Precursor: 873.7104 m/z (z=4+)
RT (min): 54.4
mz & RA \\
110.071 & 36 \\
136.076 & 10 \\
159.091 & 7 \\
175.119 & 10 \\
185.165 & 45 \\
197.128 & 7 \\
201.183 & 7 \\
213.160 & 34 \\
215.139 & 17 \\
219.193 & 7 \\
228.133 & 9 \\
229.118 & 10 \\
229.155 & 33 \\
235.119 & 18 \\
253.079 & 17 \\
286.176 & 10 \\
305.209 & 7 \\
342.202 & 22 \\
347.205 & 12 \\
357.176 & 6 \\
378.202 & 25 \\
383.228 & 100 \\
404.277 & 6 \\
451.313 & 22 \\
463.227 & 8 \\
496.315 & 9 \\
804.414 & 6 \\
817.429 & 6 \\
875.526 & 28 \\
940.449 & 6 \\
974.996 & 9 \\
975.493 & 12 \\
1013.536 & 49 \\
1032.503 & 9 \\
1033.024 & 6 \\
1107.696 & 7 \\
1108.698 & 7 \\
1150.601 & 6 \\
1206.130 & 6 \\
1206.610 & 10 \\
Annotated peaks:
ion	m/z
y1	175.119
y3	347.205
y10	1013.536
y11	1150.601
y19²⁺	974.996
b2	213.160
b3	342.202
a2	185.165
int EIN	357.176
imm(H)	110.071
y19²⁺ 13C	975.493
Shortlist:
1. IVEINLSELAPHINGPFTPDLAHPVNAIGDTAR - 90%
Formula: C156H247N43O48
Precursor mass error: -2.4 ppm
Bond coverage: 7 of 32
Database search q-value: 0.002
Source protein: aconitate hydratase (C7M84_009136, A0A423UAG5)
Precursor neutral mass: 3490.812 Da

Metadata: The sample analysed here came from Penaeus vannamei. Recorded for this sample: material: hepatopancreas; treatment: white spot syndrome virus infection; time: 12 h post infection. Proteolysis was carried out with trypsin. Mass spectrometer used: Q Exactive HF.